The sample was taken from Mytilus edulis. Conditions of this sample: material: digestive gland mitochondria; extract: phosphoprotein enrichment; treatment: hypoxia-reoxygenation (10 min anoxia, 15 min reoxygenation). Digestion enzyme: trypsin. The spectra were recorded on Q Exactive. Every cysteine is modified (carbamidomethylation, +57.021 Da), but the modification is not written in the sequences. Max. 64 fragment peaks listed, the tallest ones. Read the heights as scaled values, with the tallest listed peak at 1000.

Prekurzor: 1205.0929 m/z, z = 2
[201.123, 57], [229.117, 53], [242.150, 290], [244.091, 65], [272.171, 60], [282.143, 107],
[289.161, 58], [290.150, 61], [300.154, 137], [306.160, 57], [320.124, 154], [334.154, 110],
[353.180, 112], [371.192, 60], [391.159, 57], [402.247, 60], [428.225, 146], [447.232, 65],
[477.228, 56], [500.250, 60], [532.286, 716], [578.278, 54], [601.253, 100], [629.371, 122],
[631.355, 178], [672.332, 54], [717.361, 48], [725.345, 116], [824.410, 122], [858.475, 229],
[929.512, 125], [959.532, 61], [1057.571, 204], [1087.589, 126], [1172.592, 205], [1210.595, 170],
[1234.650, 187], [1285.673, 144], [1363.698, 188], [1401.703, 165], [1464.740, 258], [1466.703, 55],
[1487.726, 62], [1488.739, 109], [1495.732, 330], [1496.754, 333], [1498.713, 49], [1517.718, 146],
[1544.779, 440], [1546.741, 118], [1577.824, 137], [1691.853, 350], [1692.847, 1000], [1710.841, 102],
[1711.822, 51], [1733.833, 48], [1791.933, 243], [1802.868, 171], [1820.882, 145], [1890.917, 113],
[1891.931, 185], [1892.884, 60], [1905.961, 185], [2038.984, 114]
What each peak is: y2 +NR = 289.16 | y3 +L = 402.25 | y5 +NL = 629.37 | y7 +TQ = 858.48 | y8 +A = 929.51 | y9 +Q = 1057.57 | y10 +D = 1172.59 | y11 +L = 1285.67 | y13 +SD = 1487.73 | y14 +G = 1544.78 | y15 +F = 1691.85 | y17 +AQ = 1890.92 | b2 +EV = 229.12 | b3 +A = 300.15 | b4 +A = 371.19 | b7 +FAQ = 717.36 | y16-NH3 = 1802.87 | b3-H2O = 282.14 | b4-H2O = 353.18 | b5-H2O = 500.25 | a2 = 201.12 | VAA internal = 242.15 | AAF internal = 290.15 | y13 isotope = 1488.74 | y15 isotope = 1692.85 | y17 isotope = 1891.93
Assignment: EVAAFAQFGSDLDQATQNLLNR selected as M+1
Estimated probability: 0.80
Also possible: EVAAFAQ[+0.9840]FGSDLDQATQNLLNR, probability 0.10
Deamidation and a 13C precursor both add about 1 Da.
Measured neutral mass: 2408.171 Da (M+1 peak)